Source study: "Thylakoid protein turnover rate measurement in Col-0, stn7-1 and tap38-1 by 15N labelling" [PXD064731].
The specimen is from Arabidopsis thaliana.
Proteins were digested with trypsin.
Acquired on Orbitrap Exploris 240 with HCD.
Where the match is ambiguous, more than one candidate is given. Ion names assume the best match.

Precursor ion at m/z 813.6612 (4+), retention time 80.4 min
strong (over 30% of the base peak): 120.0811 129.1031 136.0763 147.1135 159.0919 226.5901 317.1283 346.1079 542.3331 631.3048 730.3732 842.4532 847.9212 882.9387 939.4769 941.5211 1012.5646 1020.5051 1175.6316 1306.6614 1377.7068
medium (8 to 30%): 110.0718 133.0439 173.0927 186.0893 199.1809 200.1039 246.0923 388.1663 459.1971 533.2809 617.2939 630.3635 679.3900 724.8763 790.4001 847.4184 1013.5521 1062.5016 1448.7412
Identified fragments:
147.1135,y1
542.3331,y6
679.3900,y7
842.4532,y8
941.5211,y9
1012.5646,y10
1175.6316,y11
1306.6614,y12
1377.7068,y13
1448.7412,y14
724.8763,y14(2+)
790.4001,y15(2+)
847.4184,y16(2+)
882.9387,y17(2+)
939.4769,y18(2+)
617.2939,b6
730.3732,b7
1062.5016,b10
631.3048,b12(2+)
129.1031,y1-18
173.0927,int(AT)
186.0893,int(AN)
200.1039,int(AQ)
246.0923,int(NM)
317.1283,int(ANM)
388.1663,int(NIC[Carbamidomethyl])
110.0718,imm H
133.0439,imm C(cam)
136.0763,imm Y
847.9212,y16(2+) iso1
Assignment: DKATSNIC[Carbamidomethyl]TAQALLANMAAMYAVYHGPAGLK
Confidence: 0.99
Not ruled out: none found
Chemical formula: C141H227N39O43S3; Mass error: +6.8 ppm; Explained intensity: 71%; Bond coverage: 18 of 30; Order taken from the database: D1-N6, C8-A10, Q11-A12, G26-L30